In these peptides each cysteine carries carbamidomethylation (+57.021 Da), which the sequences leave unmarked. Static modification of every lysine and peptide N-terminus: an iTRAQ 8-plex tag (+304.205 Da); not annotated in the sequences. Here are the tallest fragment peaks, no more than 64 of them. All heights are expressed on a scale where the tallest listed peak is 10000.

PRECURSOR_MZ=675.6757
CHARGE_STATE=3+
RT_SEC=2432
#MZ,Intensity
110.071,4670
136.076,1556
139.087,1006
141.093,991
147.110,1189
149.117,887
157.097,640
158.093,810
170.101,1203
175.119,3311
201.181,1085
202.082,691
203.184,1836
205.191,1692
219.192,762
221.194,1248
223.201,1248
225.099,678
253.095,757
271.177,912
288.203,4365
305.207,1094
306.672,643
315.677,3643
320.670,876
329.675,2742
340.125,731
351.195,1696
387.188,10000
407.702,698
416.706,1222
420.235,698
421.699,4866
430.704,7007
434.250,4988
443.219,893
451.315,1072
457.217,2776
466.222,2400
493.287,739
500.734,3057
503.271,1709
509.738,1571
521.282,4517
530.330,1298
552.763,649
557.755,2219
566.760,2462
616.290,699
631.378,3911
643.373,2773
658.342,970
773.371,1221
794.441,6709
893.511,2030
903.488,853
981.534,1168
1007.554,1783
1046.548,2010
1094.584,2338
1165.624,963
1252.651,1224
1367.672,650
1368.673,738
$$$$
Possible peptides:
1) ESHDSASNVYTLELR (prob. 0.99)
Mods: only the fixed ones; Calculated mass: 2024.0118 Da; Error: -3.2 ppm; Bonds covered: 13 of 14; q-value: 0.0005; Measured neutral mass: 2024.005 Da
Interpreted peaks: 175.119 = y1, 288.203 = y2, 530.330 = y4, 631.378 = y5, 794.441 = y6, 893.511 = y7, 1007.554 = y8, 1094.584 = y9, 1165.624 = y10, 1252.651 = y11, 1367.672 = y12, 434.250 = b1, 521.282 = b2, 658.342 = b3, 329.675 = b3^2+, 773.371 = b4, 387.188 = b4^2+, 430.704 = b5^2+, 466.222 = b6^2+, 509.738 = b7^2+, 566.760 = b8^2+, 616.290 = b9^2+, 158.093 = y1-NH3, 271.177 = y2-NH3, 503.271 = b2-H2O, 320.670 = b3-H2O^2+, 421.699 = b5-H2O^2+, 457.217 = b6-H2O^2+, 500.734 = b7-H2O^2+, 557.755 = b8-H2O^2+, 493.287 = a2, 202.082 = internal SN, 225.099 = internal SH, 253.095 = internal HD, 340.125 = internal SHD, 110.071 = imm H, 136.076 = imm Y, 1368.673 = y12 iso1

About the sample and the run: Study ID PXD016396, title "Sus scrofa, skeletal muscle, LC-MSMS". Species: Sus scrofa domesticus. Recorded for this sample: run type: fraction series; strain: Duroc x Landrace x Large White crossbred; material: longissimus dorsi skeletal muscle; multiplexed diets: control (1.31% lysine), lysine deficiency (0.83% lysine), lysine rescue, pooled reference; fraction: 10. The digestion used trypsin. Mass spectrometer: Orbitrap Fusion. Fragmentation method: HCD.